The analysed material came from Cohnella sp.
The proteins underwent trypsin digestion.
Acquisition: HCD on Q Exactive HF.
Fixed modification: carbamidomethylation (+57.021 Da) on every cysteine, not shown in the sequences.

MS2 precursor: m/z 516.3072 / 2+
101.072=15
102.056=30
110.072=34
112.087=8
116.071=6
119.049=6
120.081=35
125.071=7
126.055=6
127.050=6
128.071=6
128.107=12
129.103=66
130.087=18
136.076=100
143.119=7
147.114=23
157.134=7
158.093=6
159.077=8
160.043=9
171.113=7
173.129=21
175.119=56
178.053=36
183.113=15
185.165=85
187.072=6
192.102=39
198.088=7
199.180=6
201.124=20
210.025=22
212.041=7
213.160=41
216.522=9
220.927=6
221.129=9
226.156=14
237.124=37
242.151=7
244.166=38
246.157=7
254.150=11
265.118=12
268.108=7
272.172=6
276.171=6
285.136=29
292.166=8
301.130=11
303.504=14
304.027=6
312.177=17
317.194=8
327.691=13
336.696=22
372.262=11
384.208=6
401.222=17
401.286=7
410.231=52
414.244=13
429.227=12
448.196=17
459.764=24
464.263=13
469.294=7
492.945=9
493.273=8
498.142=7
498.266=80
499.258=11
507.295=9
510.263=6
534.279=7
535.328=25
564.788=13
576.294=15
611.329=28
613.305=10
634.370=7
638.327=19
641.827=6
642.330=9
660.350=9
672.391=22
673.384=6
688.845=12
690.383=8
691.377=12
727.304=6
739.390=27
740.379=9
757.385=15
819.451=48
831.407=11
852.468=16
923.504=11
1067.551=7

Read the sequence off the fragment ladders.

Precursor at m/z 516.3072 and 2+, hence neutral mass 1030.600 Da.

y ladder, read from the C-terminal end, beginning with water plus a proton (19.018):
y1 147.114: +128.096 = K
y2 244.166: +97.052 = P
y3 372.262: +128.096 = K
y4 535.328: +163.066 = Y
y5 672.391: +137.063 = H
y6 819.451: +147.060 = F
From the last y ion to the whole peptide (MH+): 212.16 = possibly L/I + V (order not shown)

Take a proton (1.007) as the start and read the b series from the N-terminus:
b2 213.160: +212.153 = possibly L/I + V (order not shown)
b 660.350: +447.190 = a gap of unknown composition
(MH+ - H2O) less the final b ion: 353.25 = a gap of unknown composition

From these steps alone: [gap 212.153]FHYKPK.

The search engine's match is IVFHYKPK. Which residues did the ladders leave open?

Gap 212.153 -> IV (212.152)
Whole peptide: calculated 1030.596 Da, measured 1030.600.

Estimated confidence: confident, 99%
Annotated peaks:
  136.076 immonium Y
  185.165 a2
  129.103 y1-H2O
  410.231 y6(2+)
  819.451 y6
  213.160 b2
  244.166 y2
  120.081 immonium F
  110.072 immonium H
  535.328 y4
  459.764 y7(2+)
  147.114 y1
  672.391 y5
  336.696 y5(2+)
  130.087 y1-NH3
  448.196 int(FHY)
  576.294 int(FHYK)
  226.156 y2-H2O
  429.227 int(HYK)
  372.262 y3
  660.350 b5
  507.295 precursor-H2O(2+)